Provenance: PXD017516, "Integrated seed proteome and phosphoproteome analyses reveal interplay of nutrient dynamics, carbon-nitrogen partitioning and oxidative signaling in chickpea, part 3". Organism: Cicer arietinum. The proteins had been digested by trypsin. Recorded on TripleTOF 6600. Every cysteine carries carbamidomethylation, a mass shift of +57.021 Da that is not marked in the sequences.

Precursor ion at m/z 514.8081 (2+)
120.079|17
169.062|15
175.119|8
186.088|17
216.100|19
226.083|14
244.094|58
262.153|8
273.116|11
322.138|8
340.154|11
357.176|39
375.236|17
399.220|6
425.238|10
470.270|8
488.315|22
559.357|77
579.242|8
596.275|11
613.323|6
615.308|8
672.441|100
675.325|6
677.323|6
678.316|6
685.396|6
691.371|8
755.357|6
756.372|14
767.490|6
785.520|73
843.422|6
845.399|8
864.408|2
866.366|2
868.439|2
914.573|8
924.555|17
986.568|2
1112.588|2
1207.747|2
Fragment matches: 175.119 y1; 262.153 y2; 375.236 y3; 488.315 y4; 559.357 y5; 672.441 y6; 785.520 y7; 914.573 y8; 244.094 b2; 357.176 b3; 470.270 b4; 226.083 b2-H2O; 340.154 b3-NH3; 216.100 a2
ID: NEILALLSR (confident, 99%)
Modified residues: none; Bond coverage: 8 of 8; Neutral mass: 1027.602 Da